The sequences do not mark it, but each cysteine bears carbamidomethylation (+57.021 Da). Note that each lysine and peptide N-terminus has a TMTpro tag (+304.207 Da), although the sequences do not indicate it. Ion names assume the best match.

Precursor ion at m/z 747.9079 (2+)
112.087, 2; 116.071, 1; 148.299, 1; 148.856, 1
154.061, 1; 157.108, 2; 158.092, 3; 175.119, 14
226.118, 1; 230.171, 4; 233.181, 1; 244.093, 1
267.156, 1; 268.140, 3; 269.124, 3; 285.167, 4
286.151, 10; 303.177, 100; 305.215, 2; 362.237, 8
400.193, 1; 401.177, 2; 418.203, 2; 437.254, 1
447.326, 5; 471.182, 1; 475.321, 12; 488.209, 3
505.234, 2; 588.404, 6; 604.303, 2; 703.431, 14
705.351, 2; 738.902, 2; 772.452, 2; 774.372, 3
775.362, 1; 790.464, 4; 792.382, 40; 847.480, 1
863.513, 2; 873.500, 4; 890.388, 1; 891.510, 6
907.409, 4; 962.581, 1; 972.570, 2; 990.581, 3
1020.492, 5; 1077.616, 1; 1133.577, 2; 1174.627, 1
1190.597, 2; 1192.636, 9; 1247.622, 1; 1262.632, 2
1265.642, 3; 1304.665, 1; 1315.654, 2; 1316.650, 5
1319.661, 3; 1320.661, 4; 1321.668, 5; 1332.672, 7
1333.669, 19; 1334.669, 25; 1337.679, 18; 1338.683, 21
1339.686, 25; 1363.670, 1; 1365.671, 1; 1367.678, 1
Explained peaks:
* 303.18 = y2
* 792.38 = y7
* 703.43 = b4
* 175.12 = y1
* 475.32 = b2
* 286.15 = y2-NH3
* 1192.64 = b9
* 362.24 = b1
* 588.40 = b3
* 891.51 = b6
* 1020.49 = y9
* 447.33 = a2
* 790.46 = b5
* 907.41 = y8
* 873.50 = b6-H2O
* 285.17 = y2-H2O
* 774.37 = y7-H2O
* 488.21 = y4-NH3
* 990.58 = b7
* 158.09 = y1-NH3
* 505.23 = y4
* 112.09 = R-NH3 immonium
* 772.45 = b5-H2O
* 738.90 = parent-H2O^2
* 157.11 = y1-H2O
* 305.22 = cleaved tag
* 705.35 = y6
* 604.30 = y5
* 401.18 = y3-NH3
* 863.51 = a6
* 972.57 = b7-H2O
* 1133.58 = y10
* 418.20 = y3
* 244.09 = int(DQ)
* 890.39 = y8-NH3
* 775.36 = y7-NH3
* 1077.62 = b8
* 1174.63 = b9-H2O
* 962.58 = a7
* 400.19 = y3-H2O
Putative peptide: GIIDSTVSDQR (confident)
Calculated monoisotopic mass: 1493.8010 Da
Mass error: +0.1 ppm
Matched intensity: 63%
Bonds covered: 10 of 10
From protein: Plasma membrane calcium-transporting ATPase 1 (ATP2B1, P20020)
Location: 779-789

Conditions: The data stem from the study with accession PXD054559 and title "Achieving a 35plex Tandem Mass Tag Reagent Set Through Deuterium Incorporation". The sample was taken from Homo sapiens. Recorded for this sample: material: cells. The digesting enzyme was trypsin. Fragmentation | HCD.